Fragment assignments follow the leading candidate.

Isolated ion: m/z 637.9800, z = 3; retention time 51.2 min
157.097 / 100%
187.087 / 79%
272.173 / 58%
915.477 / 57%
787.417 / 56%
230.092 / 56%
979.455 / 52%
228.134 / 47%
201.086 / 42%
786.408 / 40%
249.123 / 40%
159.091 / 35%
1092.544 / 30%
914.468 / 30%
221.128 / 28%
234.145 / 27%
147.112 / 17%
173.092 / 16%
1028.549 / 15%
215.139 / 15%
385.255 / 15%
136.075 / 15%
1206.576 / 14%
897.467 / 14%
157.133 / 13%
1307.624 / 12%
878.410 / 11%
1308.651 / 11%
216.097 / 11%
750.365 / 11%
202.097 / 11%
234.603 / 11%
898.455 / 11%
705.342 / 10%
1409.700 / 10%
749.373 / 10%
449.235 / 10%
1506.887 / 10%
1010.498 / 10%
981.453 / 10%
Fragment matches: 157.097 b1, 979.455 y8, 228.134 b2, 1092.544 y9, 234.145 y2, 147.112 y1, 1206.576 y10, 1307.624 y11, 878.410 y7, 749.373 y6
ID: [Carbamyl]-IAEFTTNLTEEEEKSK (0.99)
Formula: C81H130N20O33 | Theoretical neutral mass: 1910.9109 Da | Intensity explained: 30% | Order not fixed by the main ion series: E3-T5, E11-K14

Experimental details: The sample was sourced from Homo sapiens. The sample: material: lung tissue; clinical group: lung squamous cell carcinoma tumor; method: label-free LC-MS/MS, Q Exactive, basic reversed-phase fractionation; fraction: bRPLC fraction 07. Proteolysis was carried out with trypsin. Precursor fragmentation: HCD.